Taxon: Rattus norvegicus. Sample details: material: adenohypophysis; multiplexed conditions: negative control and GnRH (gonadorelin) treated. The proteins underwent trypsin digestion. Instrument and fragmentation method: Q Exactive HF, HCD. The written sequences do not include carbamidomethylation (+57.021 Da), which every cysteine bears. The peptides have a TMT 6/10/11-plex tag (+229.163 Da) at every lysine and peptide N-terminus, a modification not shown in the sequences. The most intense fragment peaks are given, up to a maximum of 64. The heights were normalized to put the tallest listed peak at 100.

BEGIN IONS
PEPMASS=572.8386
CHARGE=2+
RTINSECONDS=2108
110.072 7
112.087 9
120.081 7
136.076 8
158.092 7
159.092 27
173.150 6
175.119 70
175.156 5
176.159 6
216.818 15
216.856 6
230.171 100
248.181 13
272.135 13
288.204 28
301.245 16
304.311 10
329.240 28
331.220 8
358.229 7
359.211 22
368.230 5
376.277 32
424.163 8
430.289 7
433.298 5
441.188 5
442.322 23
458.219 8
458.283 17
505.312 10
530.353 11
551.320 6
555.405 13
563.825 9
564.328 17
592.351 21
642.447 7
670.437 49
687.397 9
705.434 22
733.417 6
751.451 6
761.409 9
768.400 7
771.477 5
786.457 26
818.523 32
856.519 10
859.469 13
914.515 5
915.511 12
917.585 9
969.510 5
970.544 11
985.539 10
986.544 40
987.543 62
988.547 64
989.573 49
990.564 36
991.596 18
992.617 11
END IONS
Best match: EVIVWNR (95%)
Modifications: only the fixed ones | Formula: C50[13C]4H86N13[15N]O13 | Precursor error: +2.0 ppm | Share of listed intensity explained: 37% | Bonds covered: 5 of 6 | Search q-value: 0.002 | Source protein: Golgi-resident adenosine 3',5'-bisphosphate 3'-phosphatase (Bpnt2, D4AD37) | Location: 140-146 | Precursor neutral mass: 1143.663 Da | Stretches of unproven order: I3-V4
Peak annotations: 112.087 = imm. R-NH3, 158.092 = y1-NH3, 159.092 = imm. W, 175.119 = y1, 230.171 = cleaved tag, 272.135 = y2-NH3, 331.220 = a1, 359.211 = b1, 430.289 = a2, 458.219 = y3-NH3, 458.283 = b2, 563.825 = prec-H2O 2+, 564.328 = prec-NH3 2+, 670.437 = b4, 687.397 = y5, 786.457 = y6, 856.519 = b5, 970.544 = b6